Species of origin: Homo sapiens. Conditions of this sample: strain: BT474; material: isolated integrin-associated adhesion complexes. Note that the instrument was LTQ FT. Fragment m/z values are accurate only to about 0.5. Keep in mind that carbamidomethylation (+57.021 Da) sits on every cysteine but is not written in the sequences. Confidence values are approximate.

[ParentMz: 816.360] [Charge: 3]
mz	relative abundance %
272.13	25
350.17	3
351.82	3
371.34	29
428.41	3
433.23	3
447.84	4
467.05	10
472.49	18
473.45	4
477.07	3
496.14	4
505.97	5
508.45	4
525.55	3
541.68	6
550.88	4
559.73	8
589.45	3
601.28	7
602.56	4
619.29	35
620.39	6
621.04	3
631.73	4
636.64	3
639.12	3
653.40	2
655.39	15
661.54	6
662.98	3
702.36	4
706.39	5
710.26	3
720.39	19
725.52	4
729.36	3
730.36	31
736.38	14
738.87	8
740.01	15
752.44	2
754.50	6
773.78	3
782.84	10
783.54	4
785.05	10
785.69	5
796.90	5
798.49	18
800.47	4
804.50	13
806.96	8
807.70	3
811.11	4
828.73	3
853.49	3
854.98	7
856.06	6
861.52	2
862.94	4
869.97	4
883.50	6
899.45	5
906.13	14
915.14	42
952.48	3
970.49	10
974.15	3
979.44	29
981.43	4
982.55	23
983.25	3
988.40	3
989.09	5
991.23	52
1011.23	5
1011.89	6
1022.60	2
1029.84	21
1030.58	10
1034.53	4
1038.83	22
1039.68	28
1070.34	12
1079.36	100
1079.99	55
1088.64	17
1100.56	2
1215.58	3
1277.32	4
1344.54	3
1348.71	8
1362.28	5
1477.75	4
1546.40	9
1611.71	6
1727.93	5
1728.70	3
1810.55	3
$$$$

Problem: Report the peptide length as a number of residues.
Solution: 21 residues.

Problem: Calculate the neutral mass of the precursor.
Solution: That works out to 2446.058 Da: (m/z − 1.00728) × 3.

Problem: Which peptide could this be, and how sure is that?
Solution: [Ammonia-loss]-QEPEPCHPGFDAESYTFTVPR
Certainty: confident
Alternative assignments: -

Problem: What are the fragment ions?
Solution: y2 = 272.13; y3 = 371.34; b4 = 467.05; y4 = 472.49; y4 iso1 = 473.45; y5-H2O = 601.28; y5 = 619.29; y5 iso1 = 620.39; y6-H2O = 702.36; y6 = 720.39; b13-H2O^2 or y19-H2O^3 = 730.36; y13-H2O^2 or y19^3 = 736.38; b14^2 = 782.84; y14-H2O^2 = 785.05; y7 = 883.50; b16-H2O^2 = 906.13; b16^2 = 915.14; y8-H2O = 952.48; y8 = 970.49; b17-H2O^2 = 979.44; b17^2 = 988.40; y17^2 = 991.23; b18-H2O^2 = 1029.84; b18^2 = 1038.83; b19-H2O^2 = 1079.36; b19^2 = 1088.64; b11 = 1277.32